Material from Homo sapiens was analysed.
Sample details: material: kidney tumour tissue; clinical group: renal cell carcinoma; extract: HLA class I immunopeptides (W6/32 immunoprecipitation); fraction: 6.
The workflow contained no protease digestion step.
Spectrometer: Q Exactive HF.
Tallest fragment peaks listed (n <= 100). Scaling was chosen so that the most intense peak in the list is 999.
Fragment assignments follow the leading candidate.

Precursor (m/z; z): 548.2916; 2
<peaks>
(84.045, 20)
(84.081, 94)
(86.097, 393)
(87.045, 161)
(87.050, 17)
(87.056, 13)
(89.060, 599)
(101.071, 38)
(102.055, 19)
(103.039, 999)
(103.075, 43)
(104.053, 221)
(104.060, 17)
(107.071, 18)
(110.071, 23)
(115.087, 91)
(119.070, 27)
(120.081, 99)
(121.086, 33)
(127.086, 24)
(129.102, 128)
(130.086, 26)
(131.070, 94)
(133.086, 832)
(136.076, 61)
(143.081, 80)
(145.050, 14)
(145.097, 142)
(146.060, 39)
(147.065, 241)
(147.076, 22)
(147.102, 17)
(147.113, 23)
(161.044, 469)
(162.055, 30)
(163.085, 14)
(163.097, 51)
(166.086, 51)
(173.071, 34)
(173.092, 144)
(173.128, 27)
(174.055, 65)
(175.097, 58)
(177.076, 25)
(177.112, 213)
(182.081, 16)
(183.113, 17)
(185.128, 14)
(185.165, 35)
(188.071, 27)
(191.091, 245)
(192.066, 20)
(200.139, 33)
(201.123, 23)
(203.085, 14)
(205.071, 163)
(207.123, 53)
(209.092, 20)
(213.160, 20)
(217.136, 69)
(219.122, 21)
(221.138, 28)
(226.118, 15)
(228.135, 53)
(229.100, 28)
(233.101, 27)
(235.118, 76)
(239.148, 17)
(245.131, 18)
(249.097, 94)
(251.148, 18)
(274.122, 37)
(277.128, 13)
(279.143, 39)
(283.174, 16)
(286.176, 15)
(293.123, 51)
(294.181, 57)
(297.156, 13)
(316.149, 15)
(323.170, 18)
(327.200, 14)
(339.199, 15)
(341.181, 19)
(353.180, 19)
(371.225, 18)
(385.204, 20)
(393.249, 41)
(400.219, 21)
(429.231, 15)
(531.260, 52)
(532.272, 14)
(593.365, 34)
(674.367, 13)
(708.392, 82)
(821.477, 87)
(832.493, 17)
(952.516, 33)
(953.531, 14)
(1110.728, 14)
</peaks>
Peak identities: y1 at 147.113, y2 at 294.181, y3 at 393.249, y5 at 593.365, y6 at 708.392, y7 at 821.477, y1-H2O at 129.102, y1-NH3 at 130.086, a1 at 84.045, K-NH3 immonium at 84.081, L/I immonium at 86.097, Q immonium at 101.071, F immonium at 120.081, Y immonium at 136.076
Candidate: (-17.03)-QYLDISVFK
Estimated confidence: 0.90
Alternative assignments: -
Mods: cyclisation to pyroglutamate on the N-terminus
Chemical formula: C53H78N10O15
Matched intensity: 15%
Backbone bonds with an ion: 6 of 8
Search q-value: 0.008
Protein match: Toll-like receptor 1 (TLR1, Q15399)
Location: 82-90
Observed mass: 1094.569 Da